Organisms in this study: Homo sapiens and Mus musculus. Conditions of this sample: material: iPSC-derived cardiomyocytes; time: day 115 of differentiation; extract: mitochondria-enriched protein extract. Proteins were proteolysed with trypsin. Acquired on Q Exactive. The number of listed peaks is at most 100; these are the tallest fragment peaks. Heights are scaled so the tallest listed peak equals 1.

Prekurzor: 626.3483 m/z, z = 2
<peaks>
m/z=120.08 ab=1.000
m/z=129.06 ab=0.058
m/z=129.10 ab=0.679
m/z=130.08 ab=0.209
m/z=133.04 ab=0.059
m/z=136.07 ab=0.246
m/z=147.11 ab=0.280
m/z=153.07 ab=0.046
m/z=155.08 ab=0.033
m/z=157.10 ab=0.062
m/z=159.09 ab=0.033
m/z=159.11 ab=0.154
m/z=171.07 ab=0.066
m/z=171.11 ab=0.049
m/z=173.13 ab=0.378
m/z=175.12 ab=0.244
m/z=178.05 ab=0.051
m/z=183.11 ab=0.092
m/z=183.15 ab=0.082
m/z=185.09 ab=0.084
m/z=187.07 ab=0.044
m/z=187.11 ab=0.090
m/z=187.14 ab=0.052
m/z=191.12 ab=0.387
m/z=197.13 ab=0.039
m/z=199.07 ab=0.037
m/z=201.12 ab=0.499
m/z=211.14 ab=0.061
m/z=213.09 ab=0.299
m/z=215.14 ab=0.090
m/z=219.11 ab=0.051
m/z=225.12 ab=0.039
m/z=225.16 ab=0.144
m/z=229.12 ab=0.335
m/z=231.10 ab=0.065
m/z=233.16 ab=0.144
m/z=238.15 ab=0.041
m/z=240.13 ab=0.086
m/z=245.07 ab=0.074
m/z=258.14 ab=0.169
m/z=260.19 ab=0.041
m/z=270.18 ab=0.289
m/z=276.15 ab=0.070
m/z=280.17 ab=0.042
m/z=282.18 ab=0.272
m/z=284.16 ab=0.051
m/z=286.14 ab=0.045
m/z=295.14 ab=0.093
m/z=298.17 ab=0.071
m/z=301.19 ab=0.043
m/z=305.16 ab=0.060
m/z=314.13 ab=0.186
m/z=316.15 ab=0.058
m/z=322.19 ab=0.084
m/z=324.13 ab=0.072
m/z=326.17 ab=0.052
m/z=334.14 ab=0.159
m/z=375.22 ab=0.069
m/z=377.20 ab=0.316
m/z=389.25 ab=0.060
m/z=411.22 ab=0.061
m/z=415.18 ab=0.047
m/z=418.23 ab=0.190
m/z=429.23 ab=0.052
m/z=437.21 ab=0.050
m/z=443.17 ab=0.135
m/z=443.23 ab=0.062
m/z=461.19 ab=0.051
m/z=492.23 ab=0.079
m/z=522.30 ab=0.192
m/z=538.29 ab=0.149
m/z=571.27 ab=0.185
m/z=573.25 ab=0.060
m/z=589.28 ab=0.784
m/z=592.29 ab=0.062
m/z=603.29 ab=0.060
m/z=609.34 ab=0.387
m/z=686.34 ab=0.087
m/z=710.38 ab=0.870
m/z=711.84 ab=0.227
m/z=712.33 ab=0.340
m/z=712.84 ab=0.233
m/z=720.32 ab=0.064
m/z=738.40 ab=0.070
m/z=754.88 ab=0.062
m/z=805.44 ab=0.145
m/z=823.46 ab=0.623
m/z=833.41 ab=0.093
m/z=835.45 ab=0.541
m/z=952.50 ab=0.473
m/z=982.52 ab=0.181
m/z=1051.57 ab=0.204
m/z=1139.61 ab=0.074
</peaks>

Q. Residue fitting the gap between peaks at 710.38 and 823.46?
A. Observed difference: 113.08. Matching residue: leucine or isoleucine (L/I). Residue mass: 113.08.

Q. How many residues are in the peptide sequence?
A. Length: 11 residues.

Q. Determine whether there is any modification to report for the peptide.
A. No, none.

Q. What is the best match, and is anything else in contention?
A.
  LSVELTSSLFR [0.99]

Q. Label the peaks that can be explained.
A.
m/z 120.08: imm(F)
m/z 173.13: a2
m/z 175.12: y1
m/z 183.11: b2-H2O
m/z 201.12: b2
m/z 282.18: b3-H2O
m/z 305.16: y2-NH3
m/z 316.15: internal SVE
m/z 322.19: y2
m/z 411.22: b4-H2O
m/z 429.23: b4
m/z 522.30: y4
m/z 609.34: y5
m/z 710.38: y6
m/z 805.44: y7-H2O
m/z 823.46: y7
m/z 952.50: y8
m/z 1051.57: y9

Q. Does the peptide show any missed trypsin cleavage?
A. None.

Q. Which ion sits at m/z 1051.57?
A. The identity of the m/z 1051.57 peak is y9: the last 9 residues (VELTSSLFR), charge 1+.

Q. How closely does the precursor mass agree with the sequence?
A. Expected m/z 626.3508; deviation -4.0 ppm.

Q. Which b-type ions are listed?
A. b2 and b4.